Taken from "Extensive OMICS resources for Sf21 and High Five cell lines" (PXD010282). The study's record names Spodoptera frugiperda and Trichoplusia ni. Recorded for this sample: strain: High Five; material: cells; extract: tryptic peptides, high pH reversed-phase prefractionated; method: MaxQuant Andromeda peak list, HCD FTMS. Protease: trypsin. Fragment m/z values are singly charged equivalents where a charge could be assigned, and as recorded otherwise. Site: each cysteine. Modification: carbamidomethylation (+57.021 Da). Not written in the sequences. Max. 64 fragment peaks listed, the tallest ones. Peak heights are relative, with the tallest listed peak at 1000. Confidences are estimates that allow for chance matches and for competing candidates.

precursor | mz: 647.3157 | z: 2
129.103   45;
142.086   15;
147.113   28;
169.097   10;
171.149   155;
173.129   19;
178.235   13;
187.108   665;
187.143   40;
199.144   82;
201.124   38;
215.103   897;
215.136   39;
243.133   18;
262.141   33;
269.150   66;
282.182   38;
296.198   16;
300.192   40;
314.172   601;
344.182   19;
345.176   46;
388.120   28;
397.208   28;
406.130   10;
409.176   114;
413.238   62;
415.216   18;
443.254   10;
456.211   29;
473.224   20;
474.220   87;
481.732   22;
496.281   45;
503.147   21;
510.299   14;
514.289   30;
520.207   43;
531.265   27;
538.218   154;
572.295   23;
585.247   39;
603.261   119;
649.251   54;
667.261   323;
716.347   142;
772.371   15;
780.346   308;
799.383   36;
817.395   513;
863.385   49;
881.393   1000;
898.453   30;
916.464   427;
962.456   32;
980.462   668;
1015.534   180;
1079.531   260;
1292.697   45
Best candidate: DVVVTIEEM(ox)DK
How sure: 99%
Modifications: oxidation on M9
Molecular formula: C54H92N12O22S
Monoisotopic mass: 1292.6170 Da
Error: -0.1 ppm
Matched intensity: 94%
Bonds covered: 9 of 10
Order not fixed by the main ion series: D1-V2
Peak assignments: y1-H2O+ 129.103, y1+ 147.113, VV-CO internal 171.149, VT-CO internal 173.129, a2+ 187.108, VV internal 199.144, VT internal 201.124, b2+ 215.103, IE internal 243.133, y2+ 262.141, VVT-H2O internal 282.182, VVT internal 300.192, b3+ 314.172, TIE internal 344.182, y3-CH4SO+ 345.176, EEM(ox)-H2O internal 388.120, EEM(ox) internal 406.130, y3+ 409.176, b4+ 413.238, VTIE internal 443.254, TIEE internal 473.224, y4-CH4SO+ 474.220, y8-H2O++ 481.732, b5-H2O+ 496.281, b5+ 514.289, y4-H2O+ 520.207, y9-H2O++ 531.265, y4+ 538.218, y5-CH4SO+ 603.261, y5-H2O+ 649.251, y5+ 667.261, y6-CH4SO+ 716.347, y6+ 780.346, y7-CH4SO+ 817.395, y7-H2O+ 863.385, y7+ 881.393, y8-CH4SO+ 916.464, y8-H2O+ 962.456, y8+ 980.462, y9-CH4SO+ 1015.534, y9+ 1079.531